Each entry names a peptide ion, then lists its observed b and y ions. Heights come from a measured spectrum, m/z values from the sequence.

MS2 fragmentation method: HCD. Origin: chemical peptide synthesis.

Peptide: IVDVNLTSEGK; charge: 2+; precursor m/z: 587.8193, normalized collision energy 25
204.134 = 3.0 y2
213.160 = 32.0 b2
328.187 = 17.0 b3
333.177 = 2.0 y3
420.209 = 4.0 y4
427.255 = 3.0 b4
521.257 = 10.0 y5
531.277 = 3.0 y10^2
541.298 = 2.0 b5
634.341 = 6.0 y6
654.382 = 2.0 b6
748.384 = 23.0 y7
847.452 = 12.0 y8
962.479 = 100.0 y9
1061.547 = 16.0 y10

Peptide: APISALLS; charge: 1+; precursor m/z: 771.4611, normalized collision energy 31
169.097 = 30.0 b2
219.134 = 8.0 y2
282.181 = 30.0 b3
369.213 = 97.0 b4
440.250 = 88.0 b5
553.334 = 100.0 b6
666.419 = 24.0 b7
700.424 = 3.0 y7

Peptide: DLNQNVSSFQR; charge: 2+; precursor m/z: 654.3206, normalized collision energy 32
175.119 = 12.0 y1
229.118 = 19.0 b2
303.178 = 8.0 y2
343.161 = 10.0 b3
450.246 = 10.0 y3
471.220 = 6.0 b4
537.278 = 24.0 y4
585.263 = 6.0 b5
624.310 = 100.0 y5
684.331 = 4.0 b6
723.378 = 41.0 y6
837.421 = 58.0 y7
965.480 = 25.0 y8
1079.523 = 16.0 y9

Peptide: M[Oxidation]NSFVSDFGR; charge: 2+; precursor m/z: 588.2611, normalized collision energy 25
175.119 = 2.0 y1
232.140 = 9.0 y2
262.086 = 60.0 b2
349.118 = 30.0 b3
379.209 = 27.0 y3
494.236 = 13.0 y4
496.186 = 11.0 b4
581.268 = 100.0 y5
595.254 = 11.0 b5
680.336 = 73.0 y6
682.286 = 2.0 b6
797.313 = 2.0 b7
827.405 = 69.0 y7
914.437 = 64.0 y8
1028.480 = 13.0 y9

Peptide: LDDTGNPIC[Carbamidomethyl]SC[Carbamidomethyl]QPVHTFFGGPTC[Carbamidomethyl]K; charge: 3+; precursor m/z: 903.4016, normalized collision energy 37
147.113 = 14.0 y1
229.118 = 42.0 b2
307.143 = 94.0 y2
344.145 = 46.0 b3
408.191 = 15.0 y3
445.193 = 11.0 b4
457.215 = 5.0 y8^2
502.214 = 12.0 b5
505.244 = 62.0 y4
562.265 = 56.0 y5
576.269 = 13.0 y10^2
616.257 = 18.0 b6
619.287 = 100.0 y6
674.329 = 18.0 y12^2
713.310 = 6.0 b7
766.355 = 69.0 y7
818.374 = 4.0 y14^2
861.890 = 13.0 y15^2
913.424 = 62.0 y8
941.905 = 31.0 y16^2
998.447 = 10.0 y17^2
1014.471 = 76.0 y9
1046.974 = 28.0 y18^2
1151.530 = 71.0 y10
1201.531 = 8.0 b22^2
1250.599 = 14.0 y11
1347.651 = 95.0 y12
1635.741 = 4.0 y14
1722.773 = 10.0 y15
1882.803 = 5.0 y16

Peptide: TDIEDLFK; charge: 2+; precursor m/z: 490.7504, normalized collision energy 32
147.113 = 20.0 y1
217.082 = 71.0 b2
294.181 = 52.0 y2
330.166 = 6.0 b3
382.713 = 4.0 y6^2
407.265 = 27.0 y3
459.209 = 2.0 b4
522.292 = 38.0 y4
574.235 = 2.0 b5
651.335 = 81.0 y5
764.419 = 100.0 y6
879.446 = 48.0 y7

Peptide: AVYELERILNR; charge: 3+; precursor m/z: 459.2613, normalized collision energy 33
171.113 = 6.0 b2
175.119 = 7.0 y1
289.162 = 2.0 y2
336.219 = 5.0 y5^2
400.741 = 2.0 y6^2
402.246 = 3.0 y3
457.283 = 17.0 y7^2
515.330 = 3.0 y4
521.804 = 19.0 y8^2
603.336 = 100.0 y9^2
652.870 = 7.0 y10^2

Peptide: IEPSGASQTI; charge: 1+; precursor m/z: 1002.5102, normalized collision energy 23
448.240 = 2.0 y4
555.277 = 10.0 b6
576.299 = 4.0 y6
642.309 = 6.0 b7
760.384 = 100.0 y8
770.368 = 18.0 b8
871.416 = 17.0 b9
889.426 = 2.0 y9

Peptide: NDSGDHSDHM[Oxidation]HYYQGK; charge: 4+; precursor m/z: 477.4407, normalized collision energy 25
147.113 = 2.2 y1
204.134 = 3.3 y2
230.077 = 15.4 b2
329.663 = 5.5 y5^2
332.193 = 2.2 y3
360.496 = 2.2 y8^3
398.193 = 3.3 y6^2
427.849 = 2.2 y10^3
471.711 = 5.5 y7^2
473.535 = 9.9 y11^3
495.256 = 7.7 y4
511.877 = 3.3 y12^3
530.885 = 40.6 y13^3
540.240 = 11.0 y8^2
559.895 = 100.0 y14^3
597.753 = 2.2 y9^2
598.237 = 65.9 y15^3
641.269 = 7.7 y10^2
658.320 = 4.4 y5
709.799 = 2.2 y11^2
795.378 = 2.2 y6
795.823 = 1.1 y13^2

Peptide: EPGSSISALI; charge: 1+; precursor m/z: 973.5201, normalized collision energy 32
227.103 = 6.5 b2
245.186 = 25.8 y2
284.124 = 3.2 b3
371.156 = 16.1 b4
403.255 = 3.2 y4
458.188 = 41.9 b5
571.272 = 67.7 b6
658.304 = 41.9 b7
729.341 = 100.0 b8
842.425 = 70.9 b9
844.477 = 19.4 y9